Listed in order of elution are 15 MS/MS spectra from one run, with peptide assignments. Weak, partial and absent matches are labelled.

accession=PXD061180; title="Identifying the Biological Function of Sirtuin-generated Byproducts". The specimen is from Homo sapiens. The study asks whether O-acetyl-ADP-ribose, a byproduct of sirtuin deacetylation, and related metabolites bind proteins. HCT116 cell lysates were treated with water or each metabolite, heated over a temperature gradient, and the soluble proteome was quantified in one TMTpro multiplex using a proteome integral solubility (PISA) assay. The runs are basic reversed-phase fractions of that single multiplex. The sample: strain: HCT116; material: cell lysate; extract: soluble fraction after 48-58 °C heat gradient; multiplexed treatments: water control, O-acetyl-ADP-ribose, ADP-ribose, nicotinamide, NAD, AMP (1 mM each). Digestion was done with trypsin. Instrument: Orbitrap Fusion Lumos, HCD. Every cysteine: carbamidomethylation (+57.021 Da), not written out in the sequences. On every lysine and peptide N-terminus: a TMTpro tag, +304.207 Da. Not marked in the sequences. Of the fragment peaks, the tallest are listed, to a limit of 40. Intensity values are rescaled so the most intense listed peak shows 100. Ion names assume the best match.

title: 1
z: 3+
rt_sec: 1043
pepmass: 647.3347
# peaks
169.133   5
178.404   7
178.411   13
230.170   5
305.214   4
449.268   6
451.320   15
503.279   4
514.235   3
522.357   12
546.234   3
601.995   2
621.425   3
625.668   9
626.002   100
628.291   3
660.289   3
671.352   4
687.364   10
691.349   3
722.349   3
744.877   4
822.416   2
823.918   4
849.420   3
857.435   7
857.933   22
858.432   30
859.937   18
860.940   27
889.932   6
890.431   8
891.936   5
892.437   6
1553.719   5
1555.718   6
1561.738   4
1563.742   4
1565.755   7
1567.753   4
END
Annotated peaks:
y1: 451.320
y3: 621.425
y10(2+): 687.364
y11(2+): 744.877
b2-CH4SO: 503.279
prec-CH4SO(3+): 626.002
cleaved tag: 305.214
Possible peptides:
1. M[Oxidation]DSTANEVEAVK with a sodium ion in place of a proton (+21.982 Da); the site is not settled | 0.40

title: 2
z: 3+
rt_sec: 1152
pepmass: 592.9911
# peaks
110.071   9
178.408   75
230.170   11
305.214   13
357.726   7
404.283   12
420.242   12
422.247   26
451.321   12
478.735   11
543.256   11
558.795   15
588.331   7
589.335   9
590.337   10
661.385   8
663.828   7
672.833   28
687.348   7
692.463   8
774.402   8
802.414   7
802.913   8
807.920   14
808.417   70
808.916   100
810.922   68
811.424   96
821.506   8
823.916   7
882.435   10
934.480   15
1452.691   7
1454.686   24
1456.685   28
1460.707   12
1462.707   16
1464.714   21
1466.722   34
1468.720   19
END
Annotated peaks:
y1: 451.321
y3: 692.463
y4: 821.506
y7(2+): 558.795
y9(2+): 687.348
b1: 404.283
b3: 661.385
cleaved tag: 305.214
Possible peptides:
1. VQESADELQK with a sodium ion in place of a proton (+21.982 Da) (unlocalised) | 0.40

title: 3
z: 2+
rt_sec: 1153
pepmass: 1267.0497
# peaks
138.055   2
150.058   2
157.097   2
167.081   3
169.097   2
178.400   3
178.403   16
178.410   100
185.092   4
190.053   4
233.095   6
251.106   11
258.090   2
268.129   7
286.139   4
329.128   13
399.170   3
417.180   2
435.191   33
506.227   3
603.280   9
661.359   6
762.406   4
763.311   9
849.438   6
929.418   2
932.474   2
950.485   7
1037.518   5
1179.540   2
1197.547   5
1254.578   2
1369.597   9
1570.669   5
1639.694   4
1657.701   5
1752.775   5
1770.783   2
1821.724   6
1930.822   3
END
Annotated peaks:
y1: 150.058
y2: 251.106
y4: 435.191
y5: 506.227
y6: 603.280
y7: 763.311
b5: 661.359
b6: 762.406
b7: 849.438
b8: 950.485
b9: 1037.518
b10: 1197.547
b11: 1254.578
b12: 1369.597
b14: 1570.669
b15: 1657.701
b16: 1770.783
b17: 1930.822
y2-H2O: 233.095
y4-H2O: 417.180
b8-H2O: 932.474
b10-H2O: 1179.540
b15-H2O: 1639.694
b16-H2O: 1752.775
int(PS-CO): 157.097
int(PS-H2O): 167.081
int(PA): 169.097
int(PS): 185.092
int(CP): 258.090
int(PST-H2O): 268.129
int(PST): 286.139
int(CPA): 329.128
Possible peptides:
1. GGAGNTSTSCGDSNSICPAPSTM | 0.99
Source protein: Ribose-5-phosphate isomerase (RPIA, P49247)
Taxon: Homo sapiens

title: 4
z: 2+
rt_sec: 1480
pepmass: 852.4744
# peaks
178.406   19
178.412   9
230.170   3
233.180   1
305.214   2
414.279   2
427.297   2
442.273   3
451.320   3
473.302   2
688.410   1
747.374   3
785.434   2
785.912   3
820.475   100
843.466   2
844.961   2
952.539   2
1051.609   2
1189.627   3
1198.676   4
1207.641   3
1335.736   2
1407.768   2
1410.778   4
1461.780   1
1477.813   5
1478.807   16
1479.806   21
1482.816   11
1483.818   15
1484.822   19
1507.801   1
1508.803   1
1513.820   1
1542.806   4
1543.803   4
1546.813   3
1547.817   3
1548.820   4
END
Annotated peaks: none made
Possible peptides: unknown

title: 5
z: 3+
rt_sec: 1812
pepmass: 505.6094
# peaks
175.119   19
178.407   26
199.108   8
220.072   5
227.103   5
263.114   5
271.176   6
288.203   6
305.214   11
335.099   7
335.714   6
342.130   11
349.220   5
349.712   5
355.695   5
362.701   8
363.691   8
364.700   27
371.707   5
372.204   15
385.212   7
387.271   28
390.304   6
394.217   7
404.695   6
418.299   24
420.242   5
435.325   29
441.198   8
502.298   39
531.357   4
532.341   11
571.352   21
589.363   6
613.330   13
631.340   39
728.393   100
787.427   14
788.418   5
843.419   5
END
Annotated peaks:
y1: 175.119
y2: 288.203
y3: 387.271
y4: 502.298
y5: 631.340
y6: 728.393
y6(2+): 364.700
y7: 843.419
b1: 418.299
b2: 532.341
b3: 589.363
b5: 787.427
y2-NH3: 271.176
y5-H2O: 613.330
y6-H2O(2+): 355.695
b3-H2O: 571.352
a1: 390.304
int(PE-CO): 199.108
int(PE): 227.103
int(DPE): 342.130
int(PEDV): 441.198
cleaved tag: 305.214
Possible peptides:
1. LNGT[Dehydrated]DPEDVIR | 0.75
2. LNGTD[Dehydrated]PEDVIR | 0.10

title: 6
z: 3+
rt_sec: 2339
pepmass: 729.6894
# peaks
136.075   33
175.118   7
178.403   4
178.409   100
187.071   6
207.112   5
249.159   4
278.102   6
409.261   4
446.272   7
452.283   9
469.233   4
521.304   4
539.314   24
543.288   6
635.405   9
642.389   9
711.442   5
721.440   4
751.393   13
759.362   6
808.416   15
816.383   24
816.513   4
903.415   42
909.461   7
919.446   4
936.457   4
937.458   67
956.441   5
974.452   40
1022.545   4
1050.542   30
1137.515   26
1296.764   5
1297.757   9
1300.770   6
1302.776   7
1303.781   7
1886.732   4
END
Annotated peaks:
y1: 175.118
y4: 446.272
y5: 543.288
y7: 759.362
y8: 816.383
y9: 903.415
y10: 974.452
y11: 1137.515
b1: 452.283
b2: 539.314
b4: 751.393
b5: 808.416
b6: 937.458
b7: 1050.542
y10-H2O: 956.441
b2-H2O: 521.304
b6-H2O: 919.446
a6: 909.461
a7: 1022.545
int(GE): 187.071
immonium Y: 136.075
Possible peptides:
1. FSPDGELYASGSED[Dehydrated]GTLR | 0.80

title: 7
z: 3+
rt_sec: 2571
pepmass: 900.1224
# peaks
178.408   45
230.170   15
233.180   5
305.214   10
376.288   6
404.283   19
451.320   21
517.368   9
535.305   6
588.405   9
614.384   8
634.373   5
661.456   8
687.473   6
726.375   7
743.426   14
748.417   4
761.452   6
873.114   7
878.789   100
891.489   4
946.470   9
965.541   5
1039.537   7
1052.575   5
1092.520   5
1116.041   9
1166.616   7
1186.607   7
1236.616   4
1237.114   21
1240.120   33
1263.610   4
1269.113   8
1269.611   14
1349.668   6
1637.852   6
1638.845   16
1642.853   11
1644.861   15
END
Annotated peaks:
y1: 451.320
y3: 743.426
b1: 404.283
b2: 517.368
b3: 588.405
b4: 687.473
a1: 376.288
prec-CH4SO(3+): 878.789
cleaved tag: 305.214
Possible peptides:
1. VLAVNQENEQLM[Oxidation]EDYEK, carrying a sodium ion in place of a proton (+21.982 Da) at an undetermined site | 0.40

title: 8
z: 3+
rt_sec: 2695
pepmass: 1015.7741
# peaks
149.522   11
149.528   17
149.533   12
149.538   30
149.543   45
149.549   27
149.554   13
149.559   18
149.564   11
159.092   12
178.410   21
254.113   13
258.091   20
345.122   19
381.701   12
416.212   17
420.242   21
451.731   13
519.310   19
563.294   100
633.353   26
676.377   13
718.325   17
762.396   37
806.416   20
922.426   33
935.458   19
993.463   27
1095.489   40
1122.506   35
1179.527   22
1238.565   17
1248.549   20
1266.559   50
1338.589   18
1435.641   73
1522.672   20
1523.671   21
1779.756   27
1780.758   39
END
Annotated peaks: none made
Possible peptides: no reliable match

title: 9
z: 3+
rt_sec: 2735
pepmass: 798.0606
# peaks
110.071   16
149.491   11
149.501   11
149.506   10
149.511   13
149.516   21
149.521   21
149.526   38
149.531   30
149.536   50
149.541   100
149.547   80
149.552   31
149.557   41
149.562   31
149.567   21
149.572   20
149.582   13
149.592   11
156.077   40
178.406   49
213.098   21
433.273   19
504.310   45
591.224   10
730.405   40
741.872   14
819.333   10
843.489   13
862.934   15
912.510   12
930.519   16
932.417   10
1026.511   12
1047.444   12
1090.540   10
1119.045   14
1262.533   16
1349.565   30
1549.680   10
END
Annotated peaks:
y1: 156.077
y2: 213.098
y8: 819.333
y9: 932.417
y10: 1047.444
y12: 1262.533
y13: 1349.565
y15: 1549.680
b1: 433.273
b2: 504.310
b4: 730.405
b5: 843.489
b6: 930.519
b6-H2O: 912.510
immonium H: 110.071
Possible peptides:
1. QAPELSLSSQDLEVGGNQGH, carrying a sodium ion in place of a proton (+21.982 Da) at an undetermined site | 0.90
Source protein: Isoform DFF35 of DNA fragmentation factor subunit alpha (DFFA, O00273-2)
Taxon: Homo sapiens

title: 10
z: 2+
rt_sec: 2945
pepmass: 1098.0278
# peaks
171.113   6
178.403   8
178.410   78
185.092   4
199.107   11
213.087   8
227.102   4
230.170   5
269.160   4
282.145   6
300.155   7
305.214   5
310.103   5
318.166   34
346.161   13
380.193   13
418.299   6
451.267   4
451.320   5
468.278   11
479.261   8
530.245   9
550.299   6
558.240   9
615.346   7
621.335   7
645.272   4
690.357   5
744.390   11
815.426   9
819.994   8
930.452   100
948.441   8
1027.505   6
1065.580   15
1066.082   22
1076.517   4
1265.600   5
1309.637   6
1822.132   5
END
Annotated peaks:
y3: 318.166
y5: 530.245
y6: 645.272
y13: 1265.600
b1: 468.278
b2: 615.346
b3: 744.390
b4: 815.426
b5: 930.452
b6: 1027.505
b9: 1309.637
y3-H2O: 300.155
int(VA): 171.113
int(DP-CO): 185.092
int(PT): 199.107
int(DP): 213.087
int(PPGQ): 380.193
int(PPGQV): 479.261
int(PPGQVA): 550.299
cleaved tag: 305.214
Possible peptides:
1. YFEADPPGQVAAS[Formyl]PDPTT | 0.85
Source protein: 5-hydroxymethyl-dUMP N-hydrolase (DNPH1, O43598)
Taxon: Homo sapiens

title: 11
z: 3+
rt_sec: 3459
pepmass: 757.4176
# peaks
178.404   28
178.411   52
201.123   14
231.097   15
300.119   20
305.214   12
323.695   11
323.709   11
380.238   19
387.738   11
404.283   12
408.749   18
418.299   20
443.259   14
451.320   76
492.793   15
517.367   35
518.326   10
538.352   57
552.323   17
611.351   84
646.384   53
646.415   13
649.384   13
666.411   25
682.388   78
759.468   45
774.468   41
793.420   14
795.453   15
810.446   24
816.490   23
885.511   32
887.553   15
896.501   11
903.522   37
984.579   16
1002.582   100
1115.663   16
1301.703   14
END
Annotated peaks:
y1: 451.320
y2: 611.351
y3: 682.388
y4: 810.446
b1: 404.283
b2: 518.326
b3: 646.384
b4: 759.468
b5: 816.490
b6: 903.522
b7: 1002.582
y4-NH3: 793.420
b6-H2O: 885.511
b7-H2O: 984.579
int(VT): 201.123
int(TE): 231.097
cleaved tag: 305.214
Possible peptides:
1. VNQIGSVTES[Formyl]LQACK | 0.60
2. VNQIGSVTES[Formyl]IQACK | 0.25

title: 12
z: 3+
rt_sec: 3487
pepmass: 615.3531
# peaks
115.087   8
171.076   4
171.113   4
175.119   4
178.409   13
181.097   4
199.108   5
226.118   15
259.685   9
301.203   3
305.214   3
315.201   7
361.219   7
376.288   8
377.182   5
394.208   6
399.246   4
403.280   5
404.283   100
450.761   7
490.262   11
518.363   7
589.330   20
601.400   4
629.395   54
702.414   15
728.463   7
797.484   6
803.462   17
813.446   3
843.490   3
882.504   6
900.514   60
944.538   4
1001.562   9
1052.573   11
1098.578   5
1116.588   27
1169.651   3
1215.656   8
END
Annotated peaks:
y1: 175.119
y3: 361.219
y4: 490.262
y5: 589.330
y6: 702.414
y7: 803.462
y8: 900.514
y8(2+): 450.761
y9: 1001.562
y10: 1116.588
y11: 1215.656
b1: 404.283
b3: 629.395
b4: 728.463
b5: 843.490
b6: 944.538
y8-H2O: 882.504
y10-H2O: 1098.578
a1: 376.288
a3: 601.400
int(TP-CO): 171.113
int(TP-H2O): 181.097
int(TP): 199.108
int(PQ): 226.118
cleaved tag: 305.214
Possible peptides:
1. VPQVS[Formyl]TPTLVEVSR | 0.85

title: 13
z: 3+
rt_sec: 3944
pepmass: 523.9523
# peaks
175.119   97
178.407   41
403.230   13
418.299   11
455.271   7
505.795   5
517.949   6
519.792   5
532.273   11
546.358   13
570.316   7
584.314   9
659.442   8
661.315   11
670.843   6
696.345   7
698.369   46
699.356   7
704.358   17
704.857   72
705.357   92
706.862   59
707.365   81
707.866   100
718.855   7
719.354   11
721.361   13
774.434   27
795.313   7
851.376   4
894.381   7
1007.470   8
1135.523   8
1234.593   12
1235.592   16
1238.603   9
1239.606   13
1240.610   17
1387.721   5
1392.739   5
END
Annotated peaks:
y1: 175.119
y3: 403.230
y4: 532.273
b1: 418.299
b2: 546.358
b3: 659.442
y6-NH3: 795.313
y7-NH3: 894.381
y8-NH3: 1007.470
y9-NH3: 1135.523
prec-H2O(3+): 517.949
Possible peptides:
1. IQLVEEELDR plus a sodium ion in place of a proton (+21.982 Da), site not determined | 0.85

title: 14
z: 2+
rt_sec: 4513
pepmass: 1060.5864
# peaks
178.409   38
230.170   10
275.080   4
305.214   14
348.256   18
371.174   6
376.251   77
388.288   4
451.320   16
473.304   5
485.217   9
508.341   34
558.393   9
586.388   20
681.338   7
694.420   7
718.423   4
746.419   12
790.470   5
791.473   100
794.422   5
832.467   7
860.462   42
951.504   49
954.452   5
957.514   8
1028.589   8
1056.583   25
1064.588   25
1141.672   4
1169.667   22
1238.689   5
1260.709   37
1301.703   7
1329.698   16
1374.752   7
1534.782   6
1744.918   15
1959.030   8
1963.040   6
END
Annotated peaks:
y1: 451.320
y2: 508.341
y3: 694.420
y4: 791.473
y5: 951.504
y6: 1064.588
y8: 1260.709
y9: 1374.752
y10: 1534.782
y12: 1744.918
b1: 376.251
b2: 473.304
b3: 586.388
b4: 746.419
b5: 860.462
b6: 957.514
b7: 1056.583
b8: 1169.667
b9: 1329.698
a1: 348.256
a3: 558.393
a4: 718.423
a5: 832.467
a7: 1028.589
a8: 1141.672
a9: 1301.703
int(CN): 275.080
int(PIC): 371.174
int(PICN): 485.217
int(PICNPV): 681.338
cleaved tag: 305.214
Possible peptides:
1. APICNPVLCPWGK | 0.99
Source protein: S-formylglutathione hydrolase (ESD, P10768)
Taxon: Homo sapiens

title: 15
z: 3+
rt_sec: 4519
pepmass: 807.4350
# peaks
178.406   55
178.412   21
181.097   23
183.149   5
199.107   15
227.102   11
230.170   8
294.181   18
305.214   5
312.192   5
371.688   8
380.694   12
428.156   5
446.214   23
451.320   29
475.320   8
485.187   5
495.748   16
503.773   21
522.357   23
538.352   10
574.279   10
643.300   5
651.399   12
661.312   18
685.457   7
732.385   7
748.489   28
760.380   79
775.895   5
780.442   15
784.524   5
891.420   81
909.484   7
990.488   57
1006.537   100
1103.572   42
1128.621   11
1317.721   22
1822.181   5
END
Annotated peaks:
y1: 451.320
y2: 522.357
y3: 651.399
y4: 780.442
y5: 909.484
y6: 1006.537
y6(2+): 503.773
y9: 1317.721
b3: 574.279
b4: 661.312
b5: 760.380
b6: 891.420
b7: 990.488
b8: 1103.572
b4-H2O: 643.300
a5: 732.385
int(PT-H2O): 181.097
int(PT): 199.107
int(PE): 227.102
int(LPT-H2O): 294.181
int(LPT): 312.192
int(PEEE): 485.187
cleaved tag: 305.214
Possible peptides:
1. DGD[Dehydrated]SVMVLPTIPEEEAK | 0.45
2. D[Dehydrated]GDSVMVLPTIPEEEAK | 0.45
Source protein: Peroxiredoxin-6 (PRDX6, P30041)
Taxon: Homo sapiens